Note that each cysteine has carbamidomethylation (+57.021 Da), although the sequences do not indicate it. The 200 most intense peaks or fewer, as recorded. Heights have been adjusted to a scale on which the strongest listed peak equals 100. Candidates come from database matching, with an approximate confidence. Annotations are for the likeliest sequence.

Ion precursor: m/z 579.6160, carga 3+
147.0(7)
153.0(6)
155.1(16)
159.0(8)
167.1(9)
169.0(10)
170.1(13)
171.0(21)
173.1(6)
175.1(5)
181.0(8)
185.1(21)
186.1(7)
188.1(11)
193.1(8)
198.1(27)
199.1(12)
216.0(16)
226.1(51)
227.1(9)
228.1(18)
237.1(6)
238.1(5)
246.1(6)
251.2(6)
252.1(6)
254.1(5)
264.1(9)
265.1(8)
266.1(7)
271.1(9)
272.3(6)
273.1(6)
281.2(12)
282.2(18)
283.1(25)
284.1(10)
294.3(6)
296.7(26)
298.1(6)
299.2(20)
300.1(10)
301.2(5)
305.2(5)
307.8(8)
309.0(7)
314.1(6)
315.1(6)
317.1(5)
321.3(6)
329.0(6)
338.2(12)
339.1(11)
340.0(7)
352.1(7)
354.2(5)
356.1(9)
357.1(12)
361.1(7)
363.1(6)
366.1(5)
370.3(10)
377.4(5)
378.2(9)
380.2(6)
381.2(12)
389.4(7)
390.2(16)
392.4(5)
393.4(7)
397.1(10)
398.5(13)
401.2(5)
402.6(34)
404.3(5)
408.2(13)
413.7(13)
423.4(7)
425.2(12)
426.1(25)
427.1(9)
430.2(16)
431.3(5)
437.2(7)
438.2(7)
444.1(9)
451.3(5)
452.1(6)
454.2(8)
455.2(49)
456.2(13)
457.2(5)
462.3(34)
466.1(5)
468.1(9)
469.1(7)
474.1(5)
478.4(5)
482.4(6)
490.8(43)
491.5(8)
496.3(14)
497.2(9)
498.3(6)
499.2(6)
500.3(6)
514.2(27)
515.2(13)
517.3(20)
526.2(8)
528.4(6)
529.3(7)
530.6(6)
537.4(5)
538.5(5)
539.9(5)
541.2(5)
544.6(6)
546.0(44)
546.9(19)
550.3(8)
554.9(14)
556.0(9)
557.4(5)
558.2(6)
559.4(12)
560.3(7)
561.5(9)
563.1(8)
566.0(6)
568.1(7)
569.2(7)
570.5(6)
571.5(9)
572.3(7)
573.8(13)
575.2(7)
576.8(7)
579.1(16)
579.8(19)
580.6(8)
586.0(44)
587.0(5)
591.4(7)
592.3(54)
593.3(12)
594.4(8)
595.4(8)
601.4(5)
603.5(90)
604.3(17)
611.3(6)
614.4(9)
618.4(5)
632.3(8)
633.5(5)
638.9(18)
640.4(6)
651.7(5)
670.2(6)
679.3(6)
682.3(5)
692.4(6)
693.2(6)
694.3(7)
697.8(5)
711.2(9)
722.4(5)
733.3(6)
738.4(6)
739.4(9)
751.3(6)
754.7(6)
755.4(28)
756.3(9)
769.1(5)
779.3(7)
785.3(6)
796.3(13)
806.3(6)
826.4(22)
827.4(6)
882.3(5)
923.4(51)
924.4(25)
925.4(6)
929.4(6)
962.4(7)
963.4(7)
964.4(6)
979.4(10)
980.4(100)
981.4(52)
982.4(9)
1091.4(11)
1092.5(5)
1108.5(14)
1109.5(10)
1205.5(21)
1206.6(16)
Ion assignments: 185.1 is y1, 299.2 is y2, 455.2 is y4, 592.3 is y5, 296.7 is y5^2, 755.4 is y6, 378.2 is y6^2, 826.4 is y7, 413.7 is y7^2, 923.4 is y8, 462.3 is y8^2, 980.4 is y9, 490.8 is y9^2, 1108.5 is y10, 554.9 is y10^2, 1205.5 is y11, 603.5 is y11^2, 402.6 is y11^3, 638.9 is y12^2, 216.0 is b2, 317.1 is b3, 167.1 is y1-H2O, 282.2 is y2-NH3, 381.2 is y3-NH3, 356.1 is b4-H2O, 357.1 is b4-NH3, 444.1 is b5-NH3, 514.2 is b6-H2O, 188.1 is a2, 370.3 is b8-H2O^2 or y10^3, 593.3 is y5 M+1, 756.3 is y6 M+1, 827.4 is y7 M+1, 924.4 is y8 M+1, 981.4 is y9 M+1, 1109.5 is y10 M+1, 1206.6 is y11 M+1
Match: QSTGSAPQGPAYHGVNR(+10)
Reliability: 0.99
Elemental formula: C66[13C]6H111N21[15N]4O25 | Monoisotopic mass: 1735.8266 Da | Mass error: -0.2 ppm | Intensity explained: 39% | Organism: Homo sapiens | Precursor neutral mass: 1735.826 Da | Order not shown by the fragments: Q1-S2, G4-S5, G14-V15

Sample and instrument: The origin of the sample is Homo sapiens. Acquired on Orbitrap Fusion. Low-resolution MS/MS; allow 0.5 m/z on fragment masses.